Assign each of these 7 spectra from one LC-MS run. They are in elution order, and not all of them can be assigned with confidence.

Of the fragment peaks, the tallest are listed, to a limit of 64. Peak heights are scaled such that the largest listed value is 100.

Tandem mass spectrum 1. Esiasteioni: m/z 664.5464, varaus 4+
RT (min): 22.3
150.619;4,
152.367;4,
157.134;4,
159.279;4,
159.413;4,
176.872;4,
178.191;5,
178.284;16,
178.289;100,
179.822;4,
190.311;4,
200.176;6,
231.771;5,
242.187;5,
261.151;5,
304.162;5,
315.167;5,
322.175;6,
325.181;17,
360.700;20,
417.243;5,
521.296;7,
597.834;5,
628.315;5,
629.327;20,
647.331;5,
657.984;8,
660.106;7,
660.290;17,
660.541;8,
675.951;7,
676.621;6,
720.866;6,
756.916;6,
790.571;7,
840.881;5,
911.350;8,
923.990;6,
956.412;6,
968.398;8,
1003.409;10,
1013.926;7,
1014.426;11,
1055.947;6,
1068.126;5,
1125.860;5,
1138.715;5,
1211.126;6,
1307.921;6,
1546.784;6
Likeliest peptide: RLNHQAISATH[Oxidation]C[Carbamidomethyl]C[Carbamidomethyl]EC[Carbamidomethyl]GDPIDER [very low]
Annotation: y2 304.162; y5 629.327; y5++ 315.167; y16++ 968.398; b4 521.296; b4++ 261.151; b5++ 325.181; b6++ 360.700; b7++ 417.243; b16++ 956.412; b17++ 1013.926; prec-NH3++++ 660.290; prec-NH3++++ isotope 660.541; b17++ isotope 1014.426

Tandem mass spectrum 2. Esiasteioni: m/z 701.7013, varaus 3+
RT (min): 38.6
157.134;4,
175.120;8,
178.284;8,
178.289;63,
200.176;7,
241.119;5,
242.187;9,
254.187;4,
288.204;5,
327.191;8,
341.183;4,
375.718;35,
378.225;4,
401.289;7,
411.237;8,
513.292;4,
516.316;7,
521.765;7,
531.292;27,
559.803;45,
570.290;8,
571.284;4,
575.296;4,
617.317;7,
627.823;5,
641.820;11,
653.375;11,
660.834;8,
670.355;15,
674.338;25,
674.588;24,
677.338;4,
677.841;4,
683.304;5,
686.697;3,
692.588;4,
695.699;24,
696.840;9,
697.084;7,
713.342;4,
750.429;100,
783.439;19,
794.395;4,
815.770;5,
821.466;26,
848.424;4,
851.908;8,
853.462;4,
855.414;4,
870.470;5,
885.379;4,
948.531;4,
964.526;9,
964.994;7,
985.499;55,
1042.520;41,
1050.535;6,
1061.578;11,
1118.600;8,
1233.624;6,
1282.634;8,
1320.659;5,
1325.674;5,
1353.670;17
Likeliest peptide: VE[Methyl]RGDVISDGPE[Methyl]APHDILR [low] or VER[Methyl]GDVISDGPE[Methyl]APHDILR [very low] or VERGD[Methyl]VISDGPE[Methyl]APHDILR [very low]
Annotation (first sequence): y1 175.120; y2 288.204; y3 401.289; y4 516.316; y5 653.375; y5++ 327.191; y6 750.429; y6++ 375.718; y7 821.466; y7++ 411.237; y8 964.526; y9 1061.578; y9++ 531.292; y10 1118.600; y10++ 559.803; y11 1233.624; y11++ 617.317; y12 1320.659; y12++ 660.834; b5 571.284; b6 670.355; b7 783.439; b8 870.470; b9 985.499; b10 1042.520; b10++ 521.765; b11++ 570.290; b12 1282.634; b12++ 641.820; b13 1353.670; b13++ 677.338; b15++ 794.395; b16++ 851.908; b18++ 964.994; a13 1325.674; prec-H2O+++ 695.699; int. PE[Methyl] 241.119; b13++ isotope 677.841

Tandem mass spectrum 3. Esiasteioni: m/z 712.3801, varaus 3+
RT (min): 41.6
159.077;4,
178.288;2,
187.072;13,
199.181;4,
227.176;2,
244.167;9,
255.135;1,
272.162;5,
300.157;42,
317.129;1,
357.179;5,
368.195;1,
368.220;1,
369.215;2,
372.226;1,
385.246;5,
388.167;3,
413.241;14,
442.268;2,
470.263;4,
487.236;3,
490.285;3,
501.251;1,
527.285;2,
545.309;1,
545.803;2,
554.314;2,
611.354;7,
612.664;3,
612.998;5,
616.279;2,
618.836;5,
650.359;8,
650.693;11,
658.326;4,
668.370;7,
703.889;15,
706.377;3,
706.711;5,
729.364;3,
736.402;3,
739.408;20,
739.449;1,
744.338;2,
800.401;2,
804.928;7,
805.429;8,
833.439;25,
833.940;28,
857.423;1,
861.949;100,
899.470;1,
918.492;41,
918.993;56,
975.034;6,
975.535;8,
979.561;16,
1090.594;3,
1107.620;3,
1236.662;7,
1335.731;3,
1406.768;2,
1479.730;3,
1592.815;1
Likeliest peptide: GEILGGMAAVEQPE[Methyl]KPAAQPK [high]
PTMs: methylation on E14 | Elemental formula: C93H155N25O30S | Intensity explained: 96%
Annotation: y2 244.167; y3 372.226; y6 611.354; y7 739.449; y9 979.561; y9++ 490.285; y10 1107.620; y10++ 554.314; y11 1236.662; y11++ 618.836; y12 1335.731; y12++ 668.370; y13 1406.768; y13++ 703.889; y14++ 739.408; y15++ 804.928; y16++ 833.439; y17++ 861.949; y18++ 918.492; y18+++ 612.664; y19++ 975.034; y19+++ 650.359; b2 187.072; b3 300.157; b4 413.241; b5 470.263; b6 527.285; b7 658.326; b8 729.364; b9 800.401; b10 899.470; y10-NH3 1090.594; y10-H2O++ 545.309; y10-NH3++ 545.803; a2 159.077; a3 272.162; a4 385.246; a5 442.268; prec-H2O+++ 706.377; prec-NH3+++ 706.711; int. IL-CO 199.181; int. IL 227.176; int. GGMA 317.129; int. VEQ 357.179; int. PAAQ 368.195; int. PE[Methyl]K 369.215; y18+++ isotope 612.998; y19+++ isotope 650.693; y15++ isotope 805.429; y16++ isotope 833.940; y18++ isotope 918.993; y19++ isotope 975.535

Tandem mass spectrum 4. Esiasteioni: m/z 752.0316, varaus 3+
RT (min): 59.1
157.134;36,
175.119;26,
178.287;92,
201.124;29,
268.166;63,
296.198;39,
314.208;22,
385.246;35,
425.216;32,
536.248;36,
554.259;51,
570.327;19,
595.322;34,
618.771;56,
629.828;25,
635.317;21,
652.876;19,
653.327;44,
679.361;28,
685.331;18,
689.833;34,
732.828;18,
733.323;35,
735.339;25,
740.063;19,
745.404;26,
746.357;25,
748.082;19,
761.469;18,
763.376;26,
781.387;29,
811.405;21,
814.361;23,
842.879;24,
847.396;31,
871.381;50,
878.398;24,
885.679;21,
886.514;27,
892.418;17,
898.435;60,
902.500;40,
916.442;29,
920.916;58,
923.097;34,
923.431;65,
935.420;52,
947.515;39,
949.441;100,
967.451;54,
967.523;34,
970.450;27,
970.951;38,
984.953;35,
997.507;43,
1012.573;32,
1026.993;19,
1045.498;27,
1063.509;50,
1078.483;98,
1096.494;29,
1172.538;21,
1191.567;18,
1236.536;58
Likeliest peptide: unassigned

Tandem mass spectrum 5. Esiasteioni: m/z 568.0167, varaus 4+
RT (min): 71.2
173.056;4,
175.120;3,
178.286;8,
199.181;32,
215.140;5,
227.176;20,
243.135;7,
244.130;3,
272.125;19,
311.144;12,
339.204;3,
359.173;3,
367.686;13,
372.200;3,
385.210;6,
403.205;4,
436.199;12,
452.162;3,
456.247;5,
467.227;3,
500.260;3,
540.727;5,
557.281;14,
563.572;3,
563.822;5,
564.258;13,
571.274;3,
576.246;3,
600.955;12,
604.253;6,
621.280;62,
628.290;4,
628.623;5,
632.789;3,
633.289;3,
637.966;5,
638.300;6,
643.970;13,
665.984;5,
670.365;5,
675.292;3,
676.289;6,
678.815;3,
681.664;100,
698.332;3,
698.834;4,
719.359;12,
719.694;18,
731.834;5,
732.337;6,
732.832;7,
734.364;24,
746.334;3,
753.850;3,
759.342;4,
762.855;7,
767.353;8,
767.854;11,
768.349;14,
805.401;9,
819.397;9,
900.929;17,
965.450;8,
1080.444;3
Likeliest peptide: GDVLADGPSTDLGELALGQNM[Oxidation]R + an aluminium ion in place of three protons (+23.958 Da) (site open) [high]
Annotation: y1 175.120; y3 436.199; y4 564.258; y5 621.280; y5++ 311.144; y6 734.364; y6++ 367.686; y7 805.401; y7++ 403.205; y12++ 678.815; b2 173.056; b3 272.125; b4 385.210; b5 456.247; b6 571.274; b7 628.290; y3-CH4SO 372.200; y4-CH4SO 500.260; y5-CH4SO 557.281; y5-NH3 604.253; y6-CH4SO 670.365; y6-NH3++ 359.173; a3 244.130

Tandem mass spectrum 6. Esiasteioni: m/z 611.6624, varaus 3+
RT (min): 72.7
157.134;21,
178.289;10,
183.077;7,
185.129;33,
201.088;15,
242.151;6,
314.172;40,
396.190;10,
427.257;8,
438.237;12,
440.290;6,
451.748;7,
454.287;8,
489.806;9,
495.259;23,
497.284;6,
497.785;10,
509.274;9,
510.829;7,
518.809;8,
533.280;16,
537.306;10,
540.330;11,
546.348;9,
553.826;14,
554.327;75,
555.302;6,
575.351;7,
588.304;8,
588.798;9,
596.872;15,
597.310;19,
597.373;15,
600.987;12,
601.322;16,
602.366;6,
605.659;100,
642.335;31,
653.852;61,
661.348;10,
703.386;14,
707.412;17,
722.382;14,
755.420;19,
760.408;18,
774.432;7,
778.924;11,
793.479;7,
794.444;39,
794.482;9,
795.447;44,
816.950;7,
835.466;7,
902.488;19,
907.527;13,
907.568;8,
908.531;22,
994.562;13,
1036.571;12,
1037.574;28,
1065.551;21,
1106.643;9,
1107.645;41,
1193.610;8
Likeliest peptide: E[Methyl]GLNVLQYFISTHGAR[Methyl] [high]
PTMs: methylation on E1 and methylation on R16 | Elemental formula: C83H129N23O24 | Intensity explained: 40%
Annotation: y5 555.302; y6 642.335; y7 755.420; y8 902.488; y8++ 451.748; y9 1065.551; y9++ 533.280; y10 1193.610; y10++ 597.310; y11++ 653.852; y12++ 703.386; y13++ 760.408; y14++ 816.950; b2 201.088; b3 314.172; y10-H2O++ 588.304; y10-NH3++ 588.798; b2-H2O 183.077; b5-H2O 509.274; prec-H2O+++ 605.659; int. LNVL 440.290

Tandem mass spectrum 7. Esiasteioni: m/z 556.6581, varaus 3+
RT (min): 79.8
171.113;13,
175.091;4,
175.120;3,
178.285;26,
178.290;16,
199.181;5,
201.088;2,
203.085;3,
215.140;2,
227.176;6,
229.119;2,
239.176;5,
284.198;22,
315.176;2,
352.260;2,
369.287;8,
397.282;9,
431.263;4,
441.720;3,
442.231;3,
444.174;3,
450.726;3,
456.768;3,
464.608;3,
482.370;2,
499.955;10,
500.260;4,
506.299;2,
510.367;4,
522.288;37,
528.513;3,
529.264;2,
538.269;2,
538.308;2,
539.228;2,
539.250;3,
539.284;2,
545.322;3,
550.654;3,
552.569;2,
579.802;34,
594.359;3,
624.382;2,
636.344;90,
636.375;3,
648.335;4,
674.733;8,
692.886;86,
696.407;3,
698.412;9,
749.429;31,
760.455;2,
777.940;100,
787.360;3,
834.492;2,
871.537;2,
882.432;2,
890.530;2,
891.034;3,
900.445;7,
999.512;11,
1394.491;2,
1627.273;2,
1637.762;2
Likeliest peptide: IGLLLDMPLRDIE[Methyl]R [high]
PTMs: methylation on E13 | Elemental formula: C74H130N20O21S | Intensity explained: 73%
Annotation: y1 175.120; y3 431.263; y7++ 456.768; y8++ 522.288; y9++ 579.802; y10++ 636.344; y11++ 692.886; y12++ 749.429; y12+++ 499.955; y13++ 777.940; b2 171.113; b3 284.198; b4 397.282; b5 510.367; y4-NH3 529.264; a4 369.287; a5 482.370; prec-H2O+++ 550.654; int. LL-CO 199.181; int. LL 227.176; int. LD 229.119

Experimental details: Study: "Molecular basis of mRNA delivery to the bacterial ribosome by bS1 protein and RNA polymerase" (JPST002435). Species: Escherichia coli. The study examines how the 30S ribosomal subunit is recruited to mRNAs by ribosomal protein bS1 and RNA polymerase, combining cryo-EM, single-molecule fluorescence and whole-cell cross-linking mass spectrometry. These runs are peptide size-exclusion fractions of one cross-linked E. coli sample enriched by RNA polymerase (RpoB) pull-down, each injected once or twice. Experimental condition: fraction: peptide SEC fraction 8. Protein digestion was performed with trypsin. Spectra were acquired by HCD fragmentation; the instrument was Orbitrap Fusion Lumos.